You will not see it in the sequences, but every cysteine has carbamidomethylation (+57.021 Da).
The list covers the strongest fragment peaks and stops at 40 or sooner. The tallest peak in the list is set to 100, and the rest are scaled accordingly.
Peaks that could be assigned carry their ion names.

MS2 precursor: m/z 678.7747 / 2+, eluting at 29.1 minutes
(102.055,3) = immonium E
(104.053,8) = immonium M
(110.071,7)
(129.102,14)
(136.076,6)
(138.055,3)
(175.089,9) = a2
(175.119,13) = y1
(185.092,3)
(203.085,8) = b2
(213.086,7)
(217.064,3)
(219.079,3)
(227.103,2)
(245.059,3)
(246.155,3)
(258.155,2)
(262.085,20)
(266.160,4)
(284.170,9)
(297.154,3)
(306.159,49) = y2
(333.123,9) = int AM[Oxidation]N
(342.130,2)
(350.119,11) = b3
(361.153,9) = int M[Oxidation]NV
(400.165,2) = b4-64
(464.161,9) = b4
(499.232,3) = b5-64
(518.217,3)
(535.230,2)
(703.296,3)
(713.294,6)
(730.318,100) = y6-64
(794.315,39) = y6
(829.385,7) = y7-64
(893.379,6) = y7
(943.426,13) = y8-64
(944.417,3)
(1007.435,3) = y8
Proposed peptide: MAM[Oxidation]NVPM[Oxidation]EDMR
Probability correct: 0.85
Alternatives: M[Oxidation]AMNVPM[Oxidation]EDMR [0.15]
Positional isomers that this scan does not fully resolve.
Mods: oxidation on M3 and oxidation on M7
Monoisotopic mass: 1355.5342 Da
Precursor mass error: +0.5 ppm
Explained intensity: 73%
Order taken from the database: M1-A2, P6-D9

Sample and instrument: In terms of species, the sample is from Hyphomicrobium sp. MC8b. Digestion: trypsin. Acquired on Q Exactive HF.